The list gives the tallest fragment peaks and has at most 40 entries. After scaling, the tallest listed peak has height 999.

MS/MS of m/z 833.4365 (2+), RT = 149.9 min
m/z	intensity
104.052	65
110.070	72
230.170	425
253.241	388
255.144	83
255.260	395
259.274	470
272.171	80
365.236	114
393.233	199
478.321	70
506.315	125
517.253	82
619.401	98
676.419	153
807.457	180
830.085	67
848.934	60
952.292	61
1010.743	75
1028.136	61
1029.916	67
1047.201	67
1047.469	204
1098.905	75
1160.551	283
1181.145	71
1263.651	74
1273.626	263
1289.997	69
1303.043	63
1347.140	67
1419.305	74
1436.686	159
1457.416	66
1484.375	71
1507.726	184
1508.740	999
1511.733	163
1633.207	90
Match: [TMT6plex]-YIIGMVNENMPR
Confidence in the match: firm
Formula: C70[13C]4H121N18[15N]O20S2
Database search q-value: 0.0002
Protein match: Acetyl-CoA hydrolase (MGAL_10B032800, A0A8B6EXG2)
Residues: 949-960
Species: Mytilus galloprovincialis
Observed mass: 1664.858 Da
Order not fixed by the main ion series: V6-E8, P11-R12
Peak annotations: 104.052 = Imm-M | 230.170 = cleaved tag | 255.144 = y2-NH3 | 272.171 = y2 | 365.236 = a1 | 393.233 = b1 | 478.321 = a2 | 506.315 = b2 | 517.253 = y4 | 619.401 = b3 | 676.419 = b4 | 807.457 = b5 | 1047.469 = y9 | 1160.551 = y10 | 1263.651 = b9 | 1273.626 = y11

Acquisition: The biological source of the sample is Mytilus galloprovincialis. Mediterranean mussels were exposed for 7 and 28 days to seawater (control), an acetone solvent control, or 10 µg/L of the flame retardant TDCPP, and their gill proteomes were compared. Gill protein pools from the six treatments were labelled with TMT 6-plex, with one pool per treatment in each of three multiplexed experiments. Each experiment was split into eight high-pH reversed-phase fractions. Experimental condition: run type: fraction series; material: gills; mixed conditions: control, solvent control (acetone) and TDCPP 10 µg/L at 7 and 28 days; extract: high pH reversed-phase peptide fraction; fraction: fraction 7. Digestion protease: trypsin. Instrument: LTQ Orbitrap Elite.